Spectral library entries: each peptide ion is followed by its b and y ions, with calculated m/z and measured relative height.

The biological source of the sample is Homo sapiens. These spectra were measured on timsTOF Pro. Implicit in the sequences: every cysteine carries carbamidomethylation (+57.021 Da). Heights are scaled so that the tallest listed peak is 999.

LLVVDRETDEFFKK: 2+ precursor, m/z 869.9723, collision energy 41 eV
1464.737 [241] b12
1317.668 [138] b11
1170.600 [98] b10
1041.557 [143] b9
926.531 [236] b8
813.414 [502] y6
698.387 [404] y5
696.440 [54] b6
569.345 [217] y4
425.312 [138] b4
422.276 [305] y3
326.244 [69] b3
275.208 [999] y2
227.175 [231] b2

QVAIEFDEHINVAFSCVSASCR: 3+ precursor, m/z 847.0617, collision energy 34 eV
1243.556 [61] y11
1156.525 [294] y20 2+
1144.487 [227] y10
1121.007 [245] y19 2+
1073.450 [61] y9
1069.495 [325] b9
1064.465 [159] y18 2+
1059.502 [288] b19 2+
999.943 [67] y17 2+
980.467 [61] b17 2+
926.409 [123] y16 2+
926.382 [319] y8
868.896 [264] y15 2+
839.350 [67] y7
807.402 [331] b14 2+
804.375 [141] y14 2+
803.393 [202] b7
733.867 [411] b13 2+
698.349 [227] b12 2+
679.319 [153] y6
679.303 [306] y12 2+
648.815 [221] b11 2+
622.282 [208] y11 2+
580.251 [999] y5
572.747 [264] y10 2+
541.298 [208] b5
493.219 [355] y4
422.182 [208] y3
412.255 [545] b4
299.171 [221] b3
228.134 [74] b2

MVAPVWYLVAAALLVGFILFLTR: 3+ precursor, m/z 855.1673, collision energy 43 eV
1362.851 [244] y12
1272.681 [308] b12
1178.730 [287] y10
1130.607 [106] b10
1065.646 [690] y9
1033.614 [223] y18 2+
966.577 [563] y8
960.501 [574] b8
909.556 [446] y7
847.417 [457] b7
762.487 [478] y6
684.354 [723] b6
649.403 [436] y5
536.319 [436] y4
498.274 [999] b5
389.251 [903] y3
302.153 [669] b3
276.167 [680] y2

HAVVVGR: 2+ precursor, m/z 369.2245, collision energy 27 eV
600.383 [999] y6
529.346 [333] y5
430.277 [418] y4
407.240 [127] b4
331.209 [236] y3
308.172 [520] b3

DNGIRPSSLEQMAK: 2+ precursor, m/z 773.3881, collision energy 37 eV
1399.663 [116] b13
1328.626 [98] b12
1316.699 [196] y12
1197.586 [241] b11
1146.594 [241] y10
1069.527 [820] b10
990.492 [384] y9
940.485 [553] b9
827.401 [107] b8
806.408 [89] y7
719.376 [259] y6
653.337 [178] b6
606.292 [250] y5
556.284 [990] b5
477.249 [865] y4
400.183 [437] b4
349.190 [999] y3
287.099 [205] b3
230.077 [401] b2
218.150 [116] y2

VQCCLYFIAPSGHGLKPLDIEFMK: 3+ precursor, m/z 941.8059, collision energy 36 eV
1298.642 [872] y22 2+
1290.713 [93] y11
1252.585 [186] b10
1218.626 [127] y21 2+
1155.533 [169] b9
1138.611 [178] y20 2+
1135.577 [356] b20 2+
1084.495 [229] b8
1082.069 [999] y19 2+
1079.035 [271] b19 2+
1000.537 [796] y18 2+
992.512 [432] y8
971.411 [457] b7
927.003 [415] y17 2+
870.461 [940] y16 2+
852.405 [85] b15 2+
834.943 [626] y15 2+
824.343 [533] b6
786.416 [550] y14 2+
742.900 [203] y13 2+
667.348 [85] y5
661.280 [880] b5
645.860 [423] y11 2+
554.264 [390] y4
548.196 [525] b4
425.222 [220] y3
388.165 [584] b3
278.153 [220] y2
228.134 [517] b2

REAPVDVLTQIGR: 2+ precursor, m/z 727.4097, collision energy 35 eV
1297.711 [283] y12
1279.700 [78] b12
1222.679 [163] b11
1109.595 [92] b10
1097.631 [248] y10
981.536 [276] b9
901.510 [524] y8
880.489 [468] b8
786.483 [156] y7
767.405 [397] b7
687.415 [71] y6
668.336 [999] b6
574.331 [78] y5
553.309 [340] b5
473.283 [390] y4
357.188 [446] b3
345.224 [170] y3
232.140 [177] y2

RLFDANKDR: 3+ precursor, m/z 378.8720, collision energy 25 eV
718.348 [176] y6
717.368 [115] b6
603.325 [60] b5
603.321 [203] y5
532.288 [933] b4
532.284 [999] y4
423.235 [307] b7 2+
418.241 [500] y3
417.261 [247] b3
359.188 [263] b6 2+
290.146 [285] y2
270.192 [313] b2
266.646 [241] y4 2+

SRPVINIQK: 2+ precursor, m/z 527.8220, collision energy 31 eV
908.531 [161] b8
811.504 [155] y7
780.473 [487] b7
714.451 [73] y6
667.389 [999] b6
615.382 [213] y5
553.346 [493] b5
502.298 [125] y4
440.262 [314] b4
388.255 [70] y3
341.193 [216] b3
275.171 [201] y2
244.140 [213] b2

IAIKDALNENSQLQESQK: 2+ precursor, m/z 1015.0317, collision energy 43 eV
839.499 [999] b8
732.389 [238] y6
725.456 [262] b7
619.305 [238] y5
612.372 [975] b6
541.334 [761] b5
491.246 [309] y4

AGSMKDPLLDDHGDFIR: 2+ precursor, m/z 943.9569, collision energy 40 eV
1297.654 [516] y11
1143.535 [143] b11
1087.517 [121] y9
1028.508 [571] b10
974.433 [538] y8
913.481 [252] b9
859.406 [110] y7
800.397 [362] b8
744.379 [516] y6
687.313 [395] b7
607.320 [505] y5
590.260 [999] b6
550.298 [110] y4
475.233 [252] b5
435.271 [110] y3
347.138 [329] b4
288.203 [417] y2
216.098 [450] b3